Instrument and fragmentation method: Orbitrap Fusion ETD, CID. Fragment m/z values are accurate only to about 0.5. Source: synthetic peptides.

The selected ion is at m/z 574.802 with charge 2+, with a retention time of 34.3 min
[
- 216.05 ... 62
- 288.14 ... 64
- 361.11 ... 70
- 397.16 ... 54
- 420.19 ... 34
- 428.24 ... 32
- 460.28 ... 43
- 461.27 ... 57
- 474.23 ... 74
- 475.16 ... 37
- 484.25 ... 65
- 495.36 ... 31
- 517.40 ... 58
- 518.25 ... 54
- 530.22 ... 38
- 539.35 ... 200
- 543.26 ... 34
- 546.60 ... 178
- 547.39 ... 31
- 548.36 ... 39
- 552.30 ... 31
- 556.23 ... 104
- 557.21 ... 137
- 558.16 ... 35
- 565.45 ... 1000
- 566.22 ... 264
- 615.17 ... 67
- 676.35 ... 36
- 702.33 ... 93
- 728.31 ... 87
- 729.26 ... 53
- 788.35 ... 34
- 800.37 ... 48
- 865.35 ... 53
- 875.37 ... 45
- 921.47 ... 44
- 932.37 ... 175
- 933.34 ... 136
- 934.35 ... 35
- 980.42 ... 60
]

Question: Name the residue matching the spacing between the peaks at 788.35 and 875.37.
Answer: The two peaks differ by 87.02; this matches serine (S), residue mass 87.03.

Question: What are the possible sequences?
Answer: APDYEVLSVR
Reliability: almost certain, 99%

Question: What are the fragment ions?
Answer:
361.11: y3
474.23: y4
539.35: y9²⁺
556.23: y5-NH3
565.45: parent-H2O²⁺
702.33: y6
788.35: b7
865.35: y7
875.37: b8
980.42: y8

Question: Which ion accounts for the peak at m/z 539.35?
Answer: Ion: y9²⁺. m/z: 539.35. Corresponds to the last 9 residues (PDYEVLSVR), charge 2+.

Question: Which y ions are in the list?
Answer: y3, y4, y6, y7, y8 and y9.